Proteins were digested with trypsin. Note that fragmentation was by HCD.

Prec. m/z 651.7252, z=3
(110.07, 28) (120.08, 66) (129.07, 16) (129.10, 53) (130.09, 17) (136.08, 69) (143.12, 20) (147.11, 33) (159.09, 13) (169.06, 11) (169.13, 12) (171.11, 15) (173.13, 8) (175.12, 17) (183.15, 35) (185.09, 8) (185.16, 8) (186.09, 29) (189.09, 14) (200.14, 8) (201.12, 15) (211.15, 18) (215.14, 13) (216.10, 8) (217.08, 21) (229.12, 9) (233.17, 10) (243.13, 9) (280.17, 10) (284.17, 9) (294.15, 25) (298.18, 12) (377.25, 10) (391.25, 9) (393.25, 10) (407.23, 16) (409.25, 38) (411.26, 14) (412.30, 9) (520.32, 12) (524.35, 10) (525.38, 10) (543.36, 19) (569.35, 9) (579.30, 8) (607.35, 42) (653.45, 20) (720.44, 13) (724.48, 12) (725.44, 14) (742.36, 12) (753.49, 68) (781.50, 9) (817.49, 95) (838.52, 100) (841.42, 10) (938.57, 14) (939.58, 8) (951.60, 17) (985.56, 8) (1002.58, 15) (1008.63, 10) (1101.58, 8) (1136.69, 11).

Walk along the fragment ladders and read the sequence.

Converting the precursor at m/z 651.7252 (3+) to neutral mass gives 1952.154 Da.

y-ion series, C-terminus onward, starting at 19.018 (water plus a proton):
y1 147.11: +128.09 = K
y2 294.15: +147.04 = M(+15.99)
y3 407.23: +113.08 = L/I
y4 520.32: +113.09 = L/I
y5 607.35: +87.03 = S
y6 720.44: +113.09 = L/I
y7 817.49: +97.05 = P
y9 1002.58: +185.09 = tentatively A + N, or G + Q, order unknown
From the last y ion to the whole peptide (MH+): 950.58 = a stretch of undetermined residues

b ladder, starting at 1.007 for a proton, read from the N-terminus:
b? 412.30: +411.29 = a stretch of undetermined residues
b? 525.38: +113.08 = L/I
b? 653.45: +128.07 = tentatively Q, or A + G, order unknown
b? 724.48: +71.03 = A
b? 781.50: +57.02 = G
b? 838.52: +57.02 = G
b? 951.60: +113.08 = L/I
b? 1008.63: +57.03 = G
b? 1136.69: +128.06 = Q

Combined: {411.29}L{128.07}AGGLGQPLSLLM[Oxidation]K. These steps give only the mass of each gap. Leu and Ile weigh the same, so both are written L.

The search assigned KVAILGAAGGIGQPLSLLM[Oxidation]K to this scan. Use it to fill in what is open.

411.29 Da is KVAI, whose residues add up to 411.285.
128.07 Da is GA, whose residues add up to 128.059.
Whole peptide: calculated 1952.149 Da, measured 1952.154.

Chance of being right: 0.99
Annotation:
y1	147.11
y2	294.15
y3	407.23
y4	520.32
y5	607.35
y6	720.44
y7	817.49
y7^2+	409.25
y9	1002.58
b4	412.30
b5	525.38
b7	653.45
b8	724.48
b9	781.50
b9^2+	391.25
b10	838.52
b11	951.60
b12	1008.63
b13	1136.69
y1-H2O	129.10
y1-NH3	130.09
y5-CH4SO	543.36
y7-CH4SO	753.49
y7-CH4SO^2+	377.25
y9-NH3	985.56
b2-NH3	211.15
int(AGG)	186.09
int(PLS-H2O)	280.17
int(PLS)	298.18
int(PLSL)	411.26
int(PLSLL)	524.35